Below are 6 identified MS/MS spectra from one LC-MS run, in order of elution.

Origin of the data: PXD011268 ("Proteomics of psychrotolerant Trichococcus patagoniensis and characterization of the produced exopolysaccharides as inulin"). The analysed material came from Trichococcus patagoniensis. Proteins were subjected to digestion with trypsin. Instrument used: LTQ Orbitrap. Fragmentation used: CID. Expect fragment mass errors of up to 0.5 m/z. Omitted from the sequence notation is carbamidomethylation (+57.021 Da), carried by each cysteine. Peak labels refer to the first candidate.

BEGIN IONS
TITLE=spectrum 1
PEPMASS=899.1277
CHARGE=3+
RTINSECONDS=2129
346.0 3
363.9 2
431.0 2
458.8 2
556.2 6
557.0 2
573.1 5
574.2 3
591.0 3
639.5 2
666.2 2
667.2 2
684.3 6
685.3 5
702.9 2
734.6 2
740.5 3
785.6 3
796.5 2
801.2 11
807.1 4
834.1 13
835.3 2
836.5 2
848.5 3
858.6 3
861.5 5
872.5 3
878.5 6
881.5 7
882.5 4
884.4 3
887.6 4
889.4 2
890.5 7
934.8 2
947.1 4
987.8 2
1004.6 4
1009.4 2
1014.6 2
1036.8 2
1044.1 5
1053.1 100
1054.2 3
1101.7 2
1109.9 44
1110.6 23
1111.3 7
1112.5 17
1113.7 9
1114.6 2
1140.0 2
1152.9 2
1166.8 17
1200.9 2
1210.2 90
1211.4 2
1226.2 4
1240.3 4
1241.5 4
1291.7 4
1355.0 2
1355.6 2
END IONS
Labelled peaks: [(834.1, "y15++"), (947.1, "y17++"), (1004.6, "y18++"), (1053.1, "y19++"), (1109.9, "y20++"), (1166.8, "y21++"), (1210.2, "y22++"), (1291.7, "y23++"), (801.2, "y22-H2O+++")]
Matches:
- IYSINPDILGTDQTHQQPEGIVEK, 90%
Mass error: +4.2 ppm
Share of listed intensity explained: 58%
Bonds covered: 8 of 23
Species: Trichococcus patagoniensis
Neutral mass: 2694.361 Da

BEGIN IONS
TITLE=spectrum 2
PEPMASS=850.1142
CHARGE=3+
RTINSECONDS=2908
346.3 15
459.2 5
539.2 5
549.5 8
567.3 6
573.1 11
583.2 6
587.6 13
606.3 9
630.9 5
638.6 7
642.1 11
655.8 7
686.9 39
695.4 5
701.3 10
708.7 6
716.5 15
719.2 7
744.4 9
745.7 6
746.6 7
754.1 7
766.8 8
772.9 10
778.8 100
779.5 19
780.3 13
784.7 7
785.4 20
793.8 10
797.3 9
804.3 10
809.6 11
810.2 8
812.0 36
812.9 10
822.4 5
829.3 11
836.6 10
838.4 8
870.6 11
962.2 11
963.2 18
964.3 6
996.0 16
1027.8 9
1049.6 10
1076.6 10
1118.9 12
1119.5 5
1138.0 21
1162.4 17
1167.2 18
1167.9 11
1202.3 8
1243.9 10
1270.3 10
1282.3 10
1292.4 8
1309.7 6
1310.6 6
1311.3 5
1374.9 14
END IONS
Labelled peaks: [(346.3, "y4+"), (459.2, "y5+"), (716.5, "y8+"), (1162.4, "y12+"), (1309.7, "y13+"), (655.8, "y13++"), (1118.9, "y21++"), (746.6, "y21+++"), (1167.9, "y22++"), (778.8, "y22+++"), (812.0, "y23+++"), (793.8, "b14++"), (1138.0, "b21++")]
Matches:
- DVPDNLKDKTIFSLDMGSLIAGAK, 90%
Mass error: -1.8 ppm
Share of listed intensity explained: 34%
Bonds covered: 10 of 23
Species: Trichococcus patagoniensis
Neutral mass: 2547.321 Da

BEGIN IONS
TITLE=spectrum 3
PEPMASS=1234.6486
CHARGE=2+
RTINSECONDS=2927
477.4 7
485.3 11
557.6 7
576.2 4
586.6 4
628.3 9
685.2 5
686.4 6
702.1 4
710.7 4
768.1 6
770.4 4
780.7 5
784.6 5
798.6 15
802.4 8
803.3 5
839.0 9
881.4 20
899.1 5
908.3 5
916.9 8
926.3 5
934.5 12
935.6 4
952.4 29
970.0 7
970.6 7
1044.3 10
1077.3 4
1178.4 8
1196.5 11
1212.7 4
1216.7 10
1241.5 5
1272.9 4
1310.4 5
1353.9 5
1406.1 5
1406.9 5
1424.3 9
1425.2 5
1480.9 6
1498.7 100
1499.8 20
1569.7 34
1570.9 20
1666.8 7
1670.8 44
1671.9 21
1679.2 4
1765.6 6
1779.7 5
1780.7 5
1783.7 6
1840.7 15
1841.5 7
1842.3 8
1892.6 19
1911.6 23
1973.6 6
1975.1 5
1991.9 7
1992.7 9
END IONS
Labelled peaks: [(576.2, "y6+"), (802.4, "y8+"), (1044.3, "y10+"), (1498.7, "y14+"), (1569.7, "y15+"), (1670.8, "y16+"), (1783.7, "y17+"), (1840.7, "y18+"), (1911.6, "y19+"), (628.3, "b6+"), (685.2, "b7+"), (1196.5, "b12+"), (1424.3, "b14+"), (1666.8, "b16+"), (1779.7, "b17+"), (1892.6, "b18+"), (1991.9, "b19+"), (952.4, "b10-H2O+"), (1178.4, "b12-H2O+"), (770.4, "a8+"), (881.4, "b9-H2O+ or b17-H2O++"), (803.3, "y8+ M+1"), (1425.2, "b14+ M+1"), (1499.8, "y14+ M+1"), (1570.9, "y15+ M+1"), (1671.9, "y16+ M+1"), (1780.7, "b17+ M+1"), (1841.5, "y18+ M+1")]
Matches:
- [Gln->pyro-Glu]-QAMKDAGLTAPEIDEIILVGGSTR, 99%
Mass error: +8.0 ppm
Share of listed intensity explained: 67%
Bonds covered: 12 of 23
Species: Trichococcus patagoniensis
Neutral mass: 2467.283 Da

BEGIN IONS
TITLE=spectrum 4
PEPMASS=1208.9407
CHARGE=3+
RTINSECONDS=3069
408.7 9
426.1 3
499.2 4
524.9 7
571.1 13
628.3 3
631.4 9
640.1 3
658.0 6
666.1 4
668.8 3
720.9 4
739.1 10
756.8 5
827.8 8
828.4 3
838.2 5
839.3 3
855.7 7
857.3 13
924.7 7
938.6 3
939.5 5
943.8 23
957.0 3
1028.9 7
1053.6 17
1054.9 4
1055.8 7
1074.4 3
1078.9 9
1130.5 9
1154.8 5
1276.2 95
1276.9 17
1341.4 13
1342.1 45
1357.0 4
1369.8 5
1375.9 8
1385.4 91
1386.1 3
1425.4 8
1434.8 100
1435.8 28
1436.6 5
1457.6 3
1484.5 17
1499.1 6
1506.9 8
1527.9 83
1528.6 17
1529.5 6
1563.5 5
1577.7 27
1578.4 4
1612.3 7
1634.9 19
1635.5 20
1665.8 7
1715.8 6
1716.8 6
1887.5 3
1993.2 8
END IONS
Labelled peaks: [(499.2, "y5+"), (666.1, "y12++"), (1715.8, "y16+"), (1276.2, "y23++"), (1342.1, "y24++"), (1385.4, "y25++"), (1434.8, "y26++"), (957.0, "y26+++"), (1484.5, "y27++"), (1527.9, "y28++"), (1577.7, "y29++"), (1634.9, "y30++"), (571.1, "b6+"), (1074.4, "b11+"), (1054.9, "b20++"), (1457.6, "b27++"), (1612.3, "b30++"), (1716.8, "y16+ M+1")]
Matches:
- EAGVDVSVVSMPSFDLFEAQDAAYKEQVLPGAVR, 90%
Mass error: +5.1 ppm
Share of listed intensity explained: 59%
Bonds covered: 14 of 33
Species: Trichococcus patagoniensis
Neutral mass: 3623.800 Da

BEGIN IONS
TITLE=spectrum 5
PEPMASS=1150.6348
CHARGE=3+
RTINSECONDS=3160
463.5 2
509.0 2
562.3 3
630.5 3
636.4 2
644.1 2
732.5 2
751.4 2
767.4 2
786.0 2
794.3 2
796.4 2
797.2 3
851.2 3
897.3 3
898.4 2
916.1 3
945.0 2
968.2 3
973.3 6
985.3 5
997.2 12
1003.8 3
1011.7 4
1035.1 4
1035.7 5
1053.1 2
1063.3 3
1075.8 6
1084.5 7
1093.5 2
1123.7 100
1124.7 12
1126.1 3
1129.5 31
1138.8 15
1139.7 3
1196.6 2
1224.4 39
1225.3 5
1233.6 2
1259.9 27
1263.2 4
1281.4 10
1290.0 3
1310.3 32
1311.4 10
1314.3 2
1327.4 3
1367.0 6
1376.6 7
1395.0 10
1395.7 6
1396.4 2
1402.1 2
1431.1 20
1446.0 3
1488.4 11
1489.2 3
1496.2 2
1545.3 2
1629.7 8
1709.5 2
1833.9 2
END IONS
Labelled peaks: [(1123.7, "y10+"), (562.3, "y10++"), (1224.4, "y11+"), (997.2, "y19++"), (1259.9, "y24++"), (1310.3, "y25++"), (1395.0, "y27++"), (1431.1, "y28++"), (644.1, "b6-NH3+"), (985.3, "b10-H2O+"), (1003.8, "b19-H2O++"), (1488.4, "y29++ or b29++"), (1124.7, "y10+ M+1"), (1225.3, "y11+ M+1")]
Matches:
- QAM[Oxidation]KDAGLTAPEIDEIILVGGSTRIPAVIEAVR, 90%
Mass error: +6.6 ppm
Share of listed intensity explained: 57%
Bonds covered: 7 of 32
Species: Trichococcus patagoniensis
Neutral mass: 3448.883 Da

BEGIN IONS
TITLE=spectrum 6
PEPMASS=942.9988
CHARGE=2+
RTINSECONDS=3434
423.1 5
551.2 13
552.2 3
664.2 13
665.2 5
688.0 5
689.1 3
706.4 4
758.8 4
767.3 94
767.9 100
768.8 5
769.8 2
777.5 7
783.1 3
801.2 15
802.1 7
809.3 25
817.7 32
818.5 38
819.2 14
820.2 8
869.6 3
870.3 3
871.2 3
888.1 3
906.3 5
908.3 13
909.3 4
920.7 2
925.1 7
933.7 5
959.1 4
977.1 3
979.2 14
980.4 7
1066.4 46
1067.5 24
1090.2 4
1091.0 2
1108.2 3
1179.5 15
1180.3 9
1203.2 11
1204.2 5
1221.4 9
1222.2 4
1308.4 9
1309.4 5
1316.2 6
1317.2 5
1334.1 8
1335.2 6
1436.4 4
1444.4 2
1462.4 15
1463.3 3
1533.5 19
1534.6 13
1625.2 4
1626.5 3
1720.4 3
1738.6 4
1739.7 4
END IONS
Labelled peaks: [(423.1, "y3+"), (551.2, "y4+"), (664.2, "y5+"), (777.5, "y6+"), (908.3, "y7+"), (979.2, "y8+"), (1066.4, "y9+"), (1179.5, "y10+"), (1308.4, "y11+"), (1436.4, "y12+"), (1533.5, "y13+"), (767.9, "y13++"), (817.7, "y14++"), (819.2, "b7+"), (906.3, "b8+"), (977.1, "b9+"), (1108.2, "b10+"), (1221.4, "b11+"), (1462.4, "b13+"), (1738.6, "b15+"), (688.0, "b6-H2O+"), (801.2, "b7-H2O+"), (888.1, "b8-H2O+"), (959.1, "b9-H2O+"), (1090.2, "b10-H2O+"), (1203.2, "b11-H2O+"), (1444.4, "b13-H2O+"), (552.2, "y4+ M+1"), (665.2, "y5+ M+1"), (820.2, "b7+ M+1"), (909.3, "y7+ M+1"), (980.4, "y8+ M+1"), (1067.5, "y9+ M+1"), (1180.3, "y10+ M+1"), (1204.2, "b11-H2O+ M+1"), (1222.2, "b11+ M+1"), (1309.4, "y11+ M+1"), (1463.3, "b13+ M+1"), (1534.6, "y13+ M+1"), (1739.7, "b15+ M+1")]
Matches:
- SYTPQEISAMILQYLK, 99%
Mass error: +6.8 ppm
Share of listed intensity explained: 66%
Bonds covered: 13 of 15
Species: Trichococcus patagoniensis
Neutral mass: 1883.983 Da